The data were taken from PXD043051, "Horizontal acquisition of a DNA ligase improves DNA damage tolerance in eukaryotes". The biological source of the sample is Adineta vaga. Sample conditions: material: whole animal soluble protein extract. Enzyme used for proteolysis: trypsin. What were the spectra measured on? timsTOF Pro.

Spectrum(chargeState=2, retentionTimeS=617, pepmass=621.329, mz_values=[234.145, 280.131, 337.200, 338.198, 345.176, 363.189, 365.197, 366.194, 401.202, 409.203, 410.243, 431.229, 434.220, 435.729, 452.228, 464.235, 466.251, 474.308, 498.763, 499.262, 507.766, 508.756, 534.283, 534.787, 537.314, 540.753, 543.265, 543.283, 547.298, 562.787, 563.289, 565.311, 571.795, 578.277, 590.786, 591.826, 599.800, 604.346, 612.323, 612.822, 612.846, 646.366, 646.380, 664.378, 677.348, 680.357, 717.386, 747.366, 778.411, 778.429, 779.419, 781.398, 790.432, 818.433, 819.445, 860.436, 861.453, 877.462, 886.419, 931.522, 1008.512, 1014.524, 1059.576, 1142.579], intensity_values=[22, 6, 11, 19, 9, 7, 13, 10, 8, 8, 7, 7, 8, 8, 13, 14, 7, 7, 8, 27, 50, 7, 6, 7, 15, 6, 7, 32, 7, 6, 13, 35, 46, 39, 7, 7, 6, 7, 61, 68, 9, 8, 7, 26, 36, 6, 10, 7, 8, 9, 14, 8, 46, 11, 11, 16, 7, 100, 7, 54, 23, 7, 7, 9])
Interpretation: VGAHSLVNTESK (0.99)
Modifications: none
Molecular formula: C52H88N16O19
Intensity explained: 71%
Cleavages seen: 10 of 11
Stretches of unproven order: S11-K12
Peaks accounted for:
234.145  y2
363.189  y3
464.235  y4
578.277  y5
677.348  y6
790.432  y7
877.462  y8
1014.524  y9
507.766  y9++
543.283  y10++
1142.579  y11
571.795  y11++
365.197  b4
452.228  b5
565.311  b6
664.378  b7
778.429  b8
1008.512  b10
345.176  y3-H2O
860.436  y8-NH3
498.763  y9-H2O++
534.283  y10-H2O++
562.787  y11-H2O++
563.289  y11-NH3++
434.220  b5-H2O
547.298  b6-H2O
646.366  b7-H2O
861.453  b9-H2O
431.229  b9-H2O++
337.200  a4
537.314  a6
612.323  precursor-H2O++
612.822  precursor-NH3++
534.787  y10-H2O++ M+1